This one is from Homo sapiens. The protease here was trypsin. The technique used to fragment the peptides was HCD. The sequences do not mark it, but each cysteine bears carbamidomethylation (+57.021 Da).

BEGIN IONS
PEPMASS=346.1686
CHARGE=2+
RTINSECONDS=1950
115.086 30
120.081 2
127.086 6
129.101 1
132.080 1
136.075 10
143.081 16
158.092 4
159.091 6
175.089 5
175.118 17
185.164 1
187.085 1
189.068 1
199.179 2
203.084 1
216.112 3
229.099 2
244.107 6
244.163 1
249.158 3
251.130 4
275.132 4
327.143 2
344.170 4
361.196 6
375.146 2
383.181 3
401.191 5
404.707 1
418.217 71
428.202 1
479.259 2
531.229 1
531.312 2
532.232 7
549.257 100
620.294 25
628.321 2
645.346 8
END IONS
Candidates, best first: {"AAMGWR": 0.99}
Modified residues: none
Molecular formula: C30H46N10O7S
Monoisotopic mass: 690.3272 Da
Matched intensity: 85%
Protein: Inositol 1,4,5-trisphosphate-gated calcium channel ITPR2 (ITPR2, Q14571)
Residues: 1574-1579
Order taken from the database: none
Fragment matches: [(115.086, "a2"), (143.081, "b2"), (158.092, "y1-NH3"), (159.091, "W immonium"), (175.089, "int. AM-CO"), (175.118, "y1"), (189.068, "int. MG"), (203.084, "int. AM"), (216.112, "int. GW-CO"), (244.107, "int. GW"), (275.132, "y4++"), (344.170, "y2-NH3"), (361.196, "y2"), (375.146, "int. MGW"), (401.191, "y3-NH3"), (418.217, "y3"), (532.232, "y4-NH3"), (549.257, "y4"), (620.294, "y5")]